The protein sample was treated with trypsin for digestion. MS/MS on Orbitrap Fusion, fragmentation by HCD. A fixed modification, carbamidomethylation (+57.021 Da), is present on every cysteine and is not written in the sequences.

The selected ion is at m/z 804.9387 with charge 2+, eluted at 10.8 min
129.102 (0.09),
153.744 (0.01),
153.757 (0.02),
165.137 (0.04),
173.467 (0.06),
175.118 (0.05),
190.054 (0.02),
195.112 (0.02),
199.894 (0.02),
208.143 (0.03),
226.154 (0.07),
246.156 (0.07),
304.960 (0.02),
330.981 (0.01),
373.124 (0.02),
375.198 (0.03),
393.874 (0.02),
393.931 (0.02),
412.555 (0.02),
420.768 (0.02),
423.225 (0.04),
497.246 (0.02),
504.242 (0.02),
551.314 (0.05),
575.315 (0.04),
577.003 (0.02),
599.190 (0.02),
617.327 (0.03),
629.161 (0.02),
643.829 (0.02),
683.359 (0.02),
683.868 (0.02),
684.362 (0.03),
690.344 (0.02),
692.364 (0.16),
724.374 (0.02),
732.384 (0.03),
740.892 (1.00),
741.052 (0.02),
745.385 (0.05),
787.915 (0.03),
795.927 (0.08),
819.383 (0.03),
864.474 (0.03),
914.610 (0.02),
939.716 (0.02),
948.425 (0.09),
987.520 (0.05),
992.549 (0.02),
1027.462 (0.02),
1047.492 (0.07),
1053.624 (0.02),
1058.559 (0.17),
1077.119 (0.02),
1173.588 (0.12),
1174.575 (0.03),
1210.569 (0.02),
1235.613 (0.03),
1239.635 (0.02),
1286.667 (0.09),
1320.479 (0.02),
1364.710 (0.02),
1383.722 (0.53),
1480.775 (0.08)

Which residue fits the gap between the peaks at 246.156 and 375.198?
The gap amounts to 129.042; the matching residue is glutamate (E) at residue mass 129.043.

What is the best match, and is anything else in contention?
KPPLDAK[GG]QIEEAR
How sure: very high, 99%

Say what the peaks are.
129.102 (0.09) unassigned,
153.744 (0.01) unassigned,
153.757 (0.02) unassigned,
165.137 (0.04) unassigned,
173.467 (0.06) unassigned,
175.118 (0.05) y1,
190.054 (0.02) unassigned,
195.112 (0.02) int PP,
199.894 (0.02) unassigned,
208.143 (0.03) b2-H2O,
226.154 (0.07) b2,
246.156 (0.07) y2,
304.960 (0.02) unassigned,
330.981 (0.01) unassigned,
373.124 (0.02) unassigned,
375.198 (0.03) y3,
393.874 (0.02) unassigned,
393.931 (0.02) unassigned,
412.555 (0.02) unassigned,
420.768 (0.02) unassigned,
423.225 (0.04) int PPLD,
497.246 (0.02) unassigned,
504.242 (0.02) y4,
551.314 (0.05) b5,
575.315 (0.04) unassigned,
577.003 (0.02) unassigned,
599.190 (0.02) unassigned,
617.327 (0.03) y5,
629.161 (0.02) unassigned,
643.829 (0.02) unassigned,
683.359 (0.02) y11-H2O 2+,
683.868 (0.02) unassigned,
684.362 (0.03) unassigned,
690.344 (0.02) unassigned,
692.364 (0.16) y11 2+,
724.374 (0.02) unassigned,
732.384 (0.03) y12-NH3 2+,
740.892 (1.00) y12 2+,
741.052 (0.02) unassigned,
745.385 (0.05) y6,
787.915 (0.03) unassigned,
795.927 (0.08) precursor-H2O 2+,
819.383 (0.03) unassigned,
864.474 (0.03) unassigned,
914.610 (0.02) unassigned,
939.716 (0.02) unassigned,
948.425 (0.09) unassigned,
987.520 (0.05) y7,
992.549 (0.02) b8,
1027.462 (0.02) unassigned,
1047.492 (0.07) unassigned,
1053.624 (0.02) unassigned,
1058.559 (0.17) y8,
1077.119 (0.02) unassigned,
1173.588 (0.12) y9,
1174.575 (0.03) unassigned,
1210.569 (0.02) unassigned,
1235.613 (0.03) unassigned,
1239.635 (0.02) unassigned,
1286.667 (0.09) y10,
1320.479 (0.02) unassigned,
1364.710 (0.02) unassigned,
1383.722 (0.53) y11,
1480.775 (0.08) y12